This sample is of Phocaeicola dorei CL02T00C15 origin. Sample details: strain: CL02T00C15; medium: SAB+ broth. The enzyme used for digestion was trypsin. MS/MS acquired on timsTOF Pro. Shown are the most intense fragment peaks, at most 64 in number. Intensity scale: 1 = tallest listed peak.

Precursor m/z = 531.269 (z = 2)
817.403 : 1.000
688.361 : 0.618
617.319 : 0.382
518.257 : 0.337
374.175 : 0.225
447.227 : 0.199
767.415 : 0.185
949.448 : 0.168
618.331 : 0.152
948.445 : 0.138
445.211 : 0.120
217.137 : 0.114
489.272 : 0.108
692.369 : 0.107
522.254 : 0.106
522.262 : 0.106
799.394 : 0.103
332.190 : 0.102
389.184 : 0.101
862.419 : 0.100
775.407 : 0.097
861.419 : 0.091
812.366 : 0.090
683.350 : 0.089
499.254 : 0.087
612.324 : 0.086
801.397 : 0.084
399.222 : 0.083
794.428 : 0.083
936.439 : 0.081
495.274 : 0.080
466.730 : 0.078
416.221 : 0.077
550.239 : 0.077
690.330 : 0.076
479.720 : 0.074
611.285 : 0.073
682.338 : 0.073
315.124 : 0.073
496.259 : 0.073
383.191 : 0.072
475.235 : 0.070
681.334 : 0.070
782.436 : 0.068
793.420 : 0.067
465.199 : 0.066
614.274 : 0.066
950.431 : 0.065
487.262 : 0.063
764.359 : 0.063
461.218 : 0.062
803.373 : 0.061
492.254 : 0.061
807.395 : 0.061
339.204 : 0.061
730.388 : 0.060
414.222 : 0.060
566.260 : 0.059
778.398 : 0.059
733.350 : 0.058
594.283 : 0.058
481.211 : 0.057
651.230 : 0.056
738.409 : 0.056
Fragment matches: y3 +QGK at 332.19, y5 +AD at 518.26, y6 +V at 617.32, y7 +A at 688.36, y8 +E at 817.40, y9 +M at 948.45, b3 +LME at 374.18, b4 +A at 445.21, y8-H2O at 799.39, a2 at 217.14, p-H2O++ at 522.26
Leading candidate: LMEAVADQGK - very strong, 99%
Formula: C44H76N12O16S
Calculated mass: 1060.5223 Da
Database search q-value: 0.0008
Source protein: 2,3-bisphosphoglycerate-dependent phosphoglycerate mutase (gpmA, A0AA37NHI8)